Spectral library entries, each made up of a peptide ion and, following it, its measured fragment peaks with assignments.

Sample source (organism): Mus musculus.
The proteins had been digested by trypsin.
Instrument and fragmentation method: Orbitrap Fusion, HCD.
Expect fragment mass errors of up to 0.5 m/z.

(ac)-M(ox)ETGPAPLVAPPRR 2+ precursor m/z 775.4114
129.14 | 5; 130.15 | 2; 136.12 | 3; 159.11 | 1; 169.14 | 1; 175.13 | 5 <y1+>; 201.21 | 1; 226.11 | 2
255.08 | 1; 286.14 | 2; 319.00 | 1; 341.15 | 2; 342.15 | 1; 356.11 | 1; 369.22 | 1; 420.14 | 2
453.40 | 2; 458.98 | 2; 473.18 | 1; 477.13 | 1; 488.29 | 1; 508.26 | 2 <y4-NH3+>; 525.31 | 2 <y4+>; 537.30 | 2 <y10++>
565.90 | 3 <y11++>; 574.20 | 2; 579.22 | 1; 611.33 | 1; 616.50 | 5 <y12++>; 654.71 | 1; 679.26 | 1; 681.08 | 2
698.45 | 1; 700.27 | 3; 743.60 | 100; 753.60 | 7; 766.44 | 5 <p-H2O++>; 835.31 | 1; 836.35 | 1; 869.49 | 1
879.73 | 2; 887.01 | 1; 888.21 | 4; 905.41 | 3 <y8+>; 906.36 | 1 <y8+ 13C>; 907.35 | 1; 936.66 | 1; 1038.52 | 1
1041.37 | 1; 1046.83 | 1; 1056.62 | 1; 1099.42 | 1; 1107.87 | 1; 1113.59 | 2; 1119.65 | 1; 1129.53 | 1
1130.66 | 2; 1134.42 | 1; 1375.61 | 2
Confidence: 99%